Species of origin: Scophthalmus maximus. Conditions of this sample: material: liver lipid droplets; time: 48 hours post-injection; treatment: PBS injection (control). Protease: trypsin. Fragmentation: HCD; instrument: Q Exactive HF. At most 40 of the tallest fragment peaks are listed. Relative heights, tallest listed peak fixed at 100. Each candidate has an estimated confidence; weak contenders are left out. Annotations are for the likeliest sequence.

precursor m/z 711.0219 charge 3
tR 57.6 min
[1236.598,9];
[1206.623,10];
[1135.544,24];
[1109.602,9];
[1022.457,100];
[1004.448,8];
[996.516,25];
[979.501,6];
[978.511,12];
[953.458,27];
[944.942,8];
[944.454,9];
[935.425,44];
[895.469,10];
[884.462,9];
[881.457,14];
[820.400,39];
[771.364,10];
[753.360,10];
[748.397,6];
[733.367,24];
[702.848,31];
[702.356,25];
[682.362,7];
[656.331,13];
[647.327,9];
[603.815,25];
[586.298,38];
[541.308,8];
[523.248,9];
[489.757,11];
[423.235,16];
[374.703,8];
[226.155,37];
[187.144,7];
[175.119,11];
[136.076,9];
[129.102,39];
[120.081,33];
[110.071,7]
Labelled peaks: 120.081 immonium F, 136.076 immonium Y, 175.119 y(1), 226.155 b(2), 374.703 b(8)^2, 423.235 y(3), 489.757 b(10)-18^2, 523.248 int. PPVGGD, 586.298 y(4), 647.327 b(13)-18^2, 656.331 b(13)^2, 733.367 y(5), 748.397 b(8), 820.400 y(6), 895.469 b(9), 935.425 y(7), 944.454 y(17)-18^2, 944.942 y(17)-17^2, 953.458 y(17)^2, 978.511 b(10)-18, 996.516 b(10), 1004.448 y(8)-18, 1022.457 y(8), 1109.602 b(11), 1135.544 y(9), 1236.598 y(10)
Peptide candidates:
#1 PKPPVGGDFTLSDSFYFTR - very strong, 99%
PTMs: none
Chemical formula: C100H143N23O29
Explained intensity: 72%